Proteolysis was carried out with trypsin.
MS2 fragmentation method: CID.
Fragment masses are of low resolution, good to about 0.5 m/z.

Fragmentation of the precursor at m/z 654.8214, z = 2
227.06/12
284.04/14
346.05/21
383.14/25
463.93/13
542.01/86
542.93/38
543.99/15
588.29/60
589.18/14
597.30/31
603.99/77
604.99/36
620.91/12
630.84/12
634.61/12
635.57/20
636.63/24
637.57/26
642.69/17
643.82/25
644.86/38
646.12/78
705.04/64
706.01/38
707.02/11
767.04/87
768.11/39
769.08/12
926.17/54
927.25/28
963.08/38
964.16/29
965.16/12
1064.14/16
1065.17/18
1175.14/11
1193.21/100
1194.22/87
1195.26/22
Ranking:
1) EVVFEYPVTEP [almost certain]
Mods: none
Formula: C62H89N11O20
Precursor error: -0.2 ppm
Matched intensity: 55%
Bonds covered: 5 of 10
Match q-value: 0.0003
Observed mass: 1307.628 Da
Peak annotations: 346.05 -> y(3) | 542.01 -> y(5) | 542.93 -> y(5) isotope | 603.99 -> b(5) | 604.99 -> b(5) isotope | 705.04 -> y(6) | 706.01 -> y(6) isotope | 767.04 -> b(6) | 768.11 -> b(6) isotope | 963.08 -> b(8) | 964.16 -> b(8) isotope | 1064.14 -> b(9) | 1193.21 -> b(10) | 1194.22 -> b(10) isotope